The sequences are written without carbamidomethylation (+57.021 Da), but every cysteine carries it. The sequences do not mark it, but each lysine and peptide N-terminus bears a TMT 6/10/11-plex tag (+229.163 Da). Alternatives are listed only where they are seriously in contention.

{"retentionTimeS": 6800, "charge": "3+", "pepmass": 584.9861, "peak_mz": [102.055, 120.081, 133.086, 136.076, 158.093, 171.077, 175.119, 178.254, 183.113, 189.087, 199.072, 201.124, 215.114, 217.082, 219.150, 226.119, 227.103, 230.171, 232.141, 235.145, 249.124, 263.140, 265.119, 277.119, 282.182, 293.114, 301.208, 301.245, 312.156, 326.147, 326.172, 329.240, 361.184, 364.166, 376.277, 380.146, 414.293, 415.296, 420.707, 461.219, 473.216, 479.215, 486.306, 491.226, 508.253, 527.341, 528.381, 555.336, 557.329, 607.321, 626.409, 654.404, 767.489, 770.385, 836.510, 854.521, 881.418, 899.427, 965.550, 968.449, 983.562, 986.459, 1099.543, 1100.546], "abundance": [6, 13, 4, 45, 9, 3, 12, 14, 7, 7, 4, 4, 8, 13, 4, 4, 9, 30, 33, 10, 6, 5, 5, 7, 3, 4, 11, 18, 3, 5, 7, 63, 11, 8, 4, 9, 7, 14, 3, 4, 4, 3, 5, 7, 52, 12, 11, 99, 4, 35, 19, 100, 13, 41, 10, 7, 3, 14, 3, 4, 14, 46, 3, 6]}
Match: VPEVISEYVFEGR
Chance of being right: 99%
Elemental formula: C78[13C]4H126N17[15N]O24
Intensity explained: 87%
Bonds covered: 11 of 12
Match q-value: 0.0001
From protein: endopeptidase La (Dhaf_4930, B8G0I8)
Protein's organism: Desulfitobacterium hafniense
Precursor neutral mass: 1751.936 Da
Order not shown by the fragments: P2-E3
Matched peaks:
mz,ion
175.119,y1
232.141,y2
361.184,y3
508.253,y4
607.321,y5
770.385,y6
899.427,y7
986.459,y8
1099.543,y9
329.240,b1
555.336,b3
654.404,b4
767.489,b5
854.521,b6
983.562,b7
158.093,y1-NH3
215.114,y2-NH3
491.226,y4-NH3
881.418,y7-H2O
968.449,y8-H2O
836.510,b6-H2O
965.550,b7-H2O
301.245,a1
527.341,a3
626.409,a4
183.113,int IS-H2O
189.087,int SE-CO
199.072,int SE-H2O
201.124,int IS
217.082,int SE
227.103,int PE
235.145,int YV-CO
249.124,int FE-CO
263.140,int YV
265.119,int EY-CO
277.119,int FE
293.114,int EY
326.172,int PEV
380.146,int SEY
479.215,int SEYV
102.055,imm. E
120.081,imm. F
136.076,imm. Y
230.171,intact tag

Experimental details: The sample analysed here came from Desulfitobacterium hafniense DCB-2. Sample details: strain: DCB-2; material: cells; extract: OFF-Gel peptide fraction; fraction: 01. Proteins were digested with trypsin. Instrument used: Orbitrap Fusion Lumos. Fragmentation used: HCD.